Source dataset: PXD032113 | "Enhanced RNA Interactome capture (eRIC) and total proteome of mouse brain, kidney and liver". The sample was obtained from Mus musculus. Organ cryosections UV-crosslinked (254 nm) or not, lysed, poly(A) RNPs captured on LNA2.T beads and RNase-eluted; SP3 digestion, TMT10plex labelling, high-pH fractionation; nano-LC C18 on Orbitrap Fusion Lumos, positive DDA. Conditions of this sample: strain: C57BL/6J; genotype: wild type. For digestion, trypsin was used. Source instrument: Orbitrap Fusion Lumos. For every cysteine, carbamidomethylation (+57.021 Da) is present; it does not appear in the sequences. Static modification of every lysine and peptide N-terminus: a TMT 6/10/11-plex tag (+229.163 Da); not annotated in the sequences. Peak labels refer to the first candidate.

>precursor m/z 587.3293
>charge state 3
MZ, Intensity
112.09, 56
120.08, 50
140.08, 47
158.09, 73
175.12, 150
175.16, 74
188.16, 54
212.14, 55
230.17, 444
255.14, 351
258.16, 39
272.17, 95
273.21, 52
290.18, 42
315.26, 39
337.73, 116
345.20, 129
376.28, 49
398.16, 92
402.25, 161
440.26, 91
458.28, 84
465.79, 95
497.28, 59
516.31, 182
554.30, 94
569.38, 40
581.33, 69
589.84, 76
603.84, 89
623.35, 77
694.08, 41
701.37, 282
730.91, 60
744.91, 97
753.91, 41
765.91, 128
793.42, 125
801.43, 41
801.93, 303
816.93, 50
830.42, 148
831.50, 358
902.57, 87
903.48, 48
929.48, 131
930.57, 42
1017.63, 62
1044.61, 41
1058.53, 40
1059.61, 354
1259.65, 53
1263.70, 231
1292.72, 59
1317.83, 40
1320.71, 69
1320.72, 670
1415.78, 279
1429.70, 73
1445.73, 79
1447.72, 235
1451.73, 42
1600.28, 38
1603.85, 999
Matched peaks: {"175.12": "y(1) +R", "272.17": "y(2) +P", "440.26": "y(4) +PA", "497.28": "y(5) +G", "554.30": "y(6) +G", "701.37": "y(7) +F", "830.42": "y(8) +E", "929.48": "y(9) +V", "1058.53": "y(10) +E", "1415.78": "y(11) +K", "345.20": "b(1) +D", "831.50": "b(3) +KE", "930.57": "b(4) +V", "465.79": "b(4)²⁺", "1059.61": "b(5) +E", "603.84": "b(6)²⁺ +F", "1263.70": "b(7) +G", "1320.72": "b(8) +G", "744.91": "b(10)²⁺ +PA", "158.09": "y(1)-NH3", "255.14": "y(2)-NH3", "623.35": "b(7)-H2O²⁺", "902.57": "a(4)", "1292.72": "a(8)", "581.33": "precursor-H2O³⁺", "112.09": "R-NH3 immonium", "120.08": "F immonium", "230.17": "intact tag"}
Suggested sequence: DKEVEFGGPAPR
Conf.: almost certain, 99%
PTMs: only the fixed ones | Error: -0.5 ppm | Share of listed intensity explained: 55% | Bond coverage: 10 of 11 | Protein match: YLP motif-containing protein 1 (Ylpm1, Q9R0I7) | Protein's organism: Mus musculus